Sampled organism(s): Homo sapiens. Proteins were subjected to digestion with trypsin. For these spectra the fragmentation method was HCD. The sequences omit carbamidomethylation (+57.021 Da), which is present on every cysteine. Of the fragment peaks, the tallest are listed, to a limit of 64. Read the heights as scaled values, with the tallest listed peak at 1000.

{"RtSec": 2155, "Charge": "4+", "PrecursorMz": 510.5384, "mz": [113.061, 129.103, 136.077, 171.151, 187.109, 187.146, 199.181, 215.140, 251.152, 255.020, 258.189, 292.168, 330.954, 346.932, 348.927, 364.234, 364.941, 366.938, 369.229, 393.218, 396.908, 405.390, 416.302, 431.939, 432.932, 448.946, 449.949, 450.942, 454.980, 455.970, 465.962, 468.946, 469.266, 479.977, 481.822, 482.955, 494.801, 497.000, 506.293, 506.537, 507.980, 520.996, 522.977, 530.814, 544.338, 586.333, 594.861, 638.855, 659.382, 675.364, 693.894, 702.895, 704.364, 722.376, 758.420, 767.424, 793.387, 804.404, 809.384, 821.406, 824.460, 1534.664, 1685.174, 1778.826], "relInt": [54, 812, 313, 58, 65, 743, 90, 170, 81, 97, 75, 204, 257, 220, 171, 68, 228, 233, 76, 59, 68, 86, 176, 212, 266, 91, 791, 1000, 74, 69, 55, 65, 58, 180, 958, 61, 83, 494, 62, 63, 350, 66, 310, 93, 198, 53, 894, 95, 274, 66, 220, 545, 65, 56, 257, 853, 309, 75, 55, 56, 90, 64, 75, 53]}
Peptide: YKTIESETVRTSEVLRK, secure
PTMs: none | Chemical formula: C88H151N25O30 | Calculated mass: 2038.1059 Da | Precursor mass error: +9.1 ppm | Share of listed intensity explained: 37% | Species: Homo sapiens | Neutral mass: 2038.124 Da | Stretches of unproven order: Y1-K2, R10-E13, L15-K17
Assigned peaks: y1-H2O at 129.103; immonium Y at 136.077; y4(2+) at 258.189; b2 at 292.168; b3 at 393.218; y10(3+) at 396.908; y3 at 416.302; y8(2+) at 494.801; b4 at 506.293; y9(2+) at 544.338; y10(2+) at 594.861; y11(2+) at 659.382; y12-H2O(2+) at 693.894; y12(2+) at 702.895; b6-H2O at 704.364; b6 at 722.376; y13-H2O(2+) at 758.420; y13(2+) at 767.424